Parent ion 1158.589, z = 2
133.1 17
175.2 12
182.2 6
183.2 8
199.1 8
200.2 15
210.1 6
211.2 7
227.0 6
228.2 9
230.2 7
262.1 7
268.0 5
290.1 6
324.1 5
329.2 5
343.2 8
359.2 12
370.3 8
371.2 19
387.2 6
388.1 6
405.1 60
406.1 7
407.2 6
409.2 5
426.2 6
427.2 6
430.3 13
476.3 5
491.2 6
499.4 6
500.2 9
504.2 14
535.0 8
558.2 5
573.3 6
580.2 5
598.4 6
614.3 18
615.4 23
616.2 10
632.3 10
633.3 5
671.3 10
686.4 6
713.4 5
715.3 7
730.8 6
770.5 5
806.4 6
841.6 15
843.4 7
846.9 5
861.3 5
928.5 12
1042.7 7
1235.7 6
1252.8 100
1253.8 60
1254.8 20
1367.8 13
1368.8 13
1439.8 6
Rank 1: QVC[Carbamidomethyl]EDVFADPLNSAVQLAALR
Match probability: 99%
Formula: C100H162N28O33S | Calculated mass: 2315.1580 Da | Share of listed intensity explained: 58% | Backbone bonds with an ion: 12 of 20 | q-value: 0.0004 | Protein match: Armadillo repeat-containing protein 10 (Armc10, B1WBW4) | Protein's organism: Rattus norvegicus | Residues whose order the peaks leave open: Q1-V2, C3-D5, V6-A8, P10-L11, Q16-L17, A19-L20
Marked peaks: y(1) 175.2, y(3) 359.2, y(4) 430.3, y(6) 671.3, y(7) 770.5, y(8) 841.6, y(9) 928.5, y(10) 1042.7, y(12) 1252.8, y(13) 1367.8, b(2) 228.2, b(5) 632.3, y(12)-NH3 1235.7, b(2)-H2O 210.1, b(2)-NH3 211.2, b(3)-H2O 370.3, b(3)-NH3 371.2, b(4)-H2O 499.4, b(4)-NH3 500.2, b(5)-H2O 614.3, b(5)-NH3 615.4, b(6)-H2O 713.4, b(7)-NH3 861.3, a(2) 200.2, b(5)-NH3 isotope 616.2, b(5) isotope 633.3, y(12) isotope 1253.8, y(13) isotope 1368.8

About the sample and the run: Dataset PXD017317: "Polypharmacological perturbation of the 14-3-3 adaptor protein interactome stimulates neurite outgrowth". Organism of origin: Rattus norvegicus. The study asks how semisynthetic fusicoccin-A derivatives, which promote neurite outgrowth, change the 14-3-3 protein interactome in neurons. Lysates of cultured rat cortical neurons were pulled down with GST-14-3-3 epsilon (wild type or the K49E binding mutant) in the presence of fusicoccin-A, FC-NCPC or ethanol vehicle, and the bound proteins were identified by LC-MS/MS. Sample conditions: material: cortical neuron lysate; time: 7 days in vitro; extract: GST-14-3-3 epsilon pull-down. Proteolytic enzyme: trypsin. The peptides were measured on Orbitrap Fusion. Fragment masses are of low resolution, good to about 0.5 m/z.